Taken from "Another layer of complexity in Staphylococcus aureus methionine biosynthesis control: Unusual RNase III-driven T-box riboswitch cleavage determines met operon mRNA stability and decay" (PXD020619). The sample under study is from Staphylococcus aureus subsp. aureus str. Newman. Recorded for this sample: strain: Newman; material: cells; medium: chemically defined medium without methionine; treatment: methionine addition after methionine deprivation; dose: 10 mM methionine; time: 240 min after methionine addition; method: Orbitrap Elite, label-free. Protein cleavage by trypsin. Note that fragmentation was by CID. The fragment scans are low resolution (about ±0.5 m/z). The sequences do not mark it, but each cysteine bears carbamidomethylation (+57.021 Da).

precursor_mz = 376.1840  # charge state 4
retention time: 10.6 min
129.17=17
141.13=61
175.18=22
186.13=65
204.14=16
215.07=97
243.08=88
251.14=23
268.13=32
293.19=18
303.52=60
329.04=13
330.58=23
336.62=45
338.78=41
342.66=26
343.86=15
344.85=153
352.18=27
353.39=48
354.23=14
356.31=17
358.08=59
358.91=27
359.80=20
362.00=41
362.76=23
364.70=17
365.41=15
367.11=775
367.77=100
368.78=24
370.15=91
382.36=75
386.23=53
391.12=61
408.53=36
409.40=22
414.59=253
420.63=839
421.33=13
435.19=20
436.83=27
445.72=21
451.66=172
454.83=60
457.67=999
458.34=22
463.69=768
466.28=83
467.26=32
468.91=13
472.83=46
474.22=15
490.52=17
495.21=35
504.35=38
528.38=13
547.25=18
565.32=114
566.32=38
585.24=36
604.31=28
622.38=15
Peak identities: y1+ +R 175.18; y3+ +SE 391.12; y5+ +GH 585.24; y6++ +V 342.66; y7++ +S 386.23; y8++ +H 454.83; y9++ +V 504.35; y11+++ +DH 420.63; y12+++ +E 463.69; b2+ +IE 243.08; b3+ +D 358.08; b4+ +H 495.21; y11-H2O+++ 414.59; a2+ 215.07
Peptide matches:
1) IEDHVHSVGHSER, near certain, 99%
Elemental formula: C62H96N22O22 | Calculated mass: 1500.7070 Da | Precursor mass error: -0.0 ppm | Bond coverage: 10 of 12 | Source protein: Valine--tRNA ligase (valS, A6QHJ8) | Residues: 334-346 | Observed mass: 1500.707 Da